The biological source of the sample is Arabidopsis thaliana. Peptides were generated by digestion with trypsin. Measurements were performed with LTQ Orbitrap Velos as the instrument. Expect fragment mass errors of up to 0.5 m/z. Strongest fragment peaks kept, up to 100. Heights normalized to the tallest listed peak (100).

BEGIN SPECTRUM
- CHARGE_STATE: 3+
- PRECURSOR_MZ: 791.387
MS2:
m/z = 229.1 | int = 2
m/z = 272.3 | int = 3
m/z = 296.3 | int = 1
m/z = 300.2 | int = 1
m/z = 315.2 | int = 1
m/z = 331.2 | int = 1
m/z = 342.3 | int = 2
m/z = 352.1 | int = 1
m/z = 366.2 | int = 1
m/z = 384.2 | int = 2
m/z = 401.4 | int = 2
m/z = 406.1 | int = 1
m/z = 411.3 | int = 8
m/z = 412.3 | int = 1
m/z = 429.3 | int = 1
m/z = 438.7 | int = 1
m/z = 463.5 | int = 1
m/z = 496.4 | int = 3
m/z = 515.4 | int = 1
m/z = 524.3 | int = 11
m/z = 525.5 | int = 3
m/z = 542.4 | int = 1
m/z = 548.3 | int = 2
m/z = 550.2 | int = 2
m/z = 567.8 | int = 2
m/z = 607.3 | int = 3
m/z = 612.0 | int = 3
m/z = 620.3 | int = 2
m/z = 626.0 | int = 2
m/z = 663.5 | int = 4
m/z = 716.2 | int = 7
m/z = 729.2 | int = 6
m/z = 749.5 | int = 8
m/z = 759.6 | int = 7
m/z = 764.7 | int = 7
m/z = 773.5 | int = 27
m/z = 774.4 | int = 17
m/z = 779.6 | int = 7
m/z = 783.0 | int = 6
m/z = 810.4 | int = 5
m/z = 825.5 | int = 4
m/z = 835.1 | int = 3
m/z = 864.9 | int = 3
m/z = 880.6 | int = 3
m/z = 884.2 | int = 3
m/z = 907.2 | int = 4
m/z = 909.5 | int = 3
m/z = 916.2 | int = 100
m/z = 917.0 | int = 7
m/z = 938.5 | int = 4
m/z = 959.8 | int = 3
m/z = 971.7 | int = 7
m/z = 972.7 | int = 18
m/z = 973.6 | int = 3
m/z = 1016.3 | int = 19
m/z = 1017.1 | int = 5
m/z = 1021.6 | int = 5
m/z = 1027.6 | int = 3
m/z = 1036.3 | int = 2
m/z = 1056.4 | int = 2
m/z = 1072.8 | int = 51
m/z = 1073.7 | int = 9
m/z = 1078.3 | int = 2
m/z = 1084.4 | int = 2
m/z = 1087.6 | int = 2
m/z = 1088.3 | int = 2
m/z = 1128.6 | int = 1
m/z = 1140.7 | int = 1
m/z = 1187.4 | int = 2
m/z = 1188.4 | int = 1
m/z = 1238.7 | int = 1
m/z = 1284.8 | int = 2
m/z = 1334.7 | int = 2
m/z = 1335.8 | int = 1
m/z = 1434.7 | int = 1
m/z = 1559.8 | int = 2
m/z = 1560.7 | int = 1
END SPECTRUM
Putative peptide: DILSIPVSAAAFDYVFDM[Oxidation]EPR
Probability correct: 99%
PTMs: oxidation on M18; Chemical formula: C108H162N24O34S; Monoisotopic mass: 2371.1406 Da; Bonds covered: 10 of 20; Neutral mass: 2371.139 Da; Order not shown by the fragments: D1-I2, P6-S8, F12-Y14, D17-E19, P20-R21
Fragment ions:
mz,ion
229.1,b2
272.3,y2
342.3,b3
411.3,b4-H2O
412.3,b4-H2O+i
524.3,b5-H2O
525.5,b5-H2O+i
663.5,y5
810.4,y6
825.5,b8
909.5,y7
916.2,y16²⁺
972.7,y17²⁺
1016.3,y18²⁺
1072.8,y19²⁺ or y8
1334.7,y10
1335.8,y10+i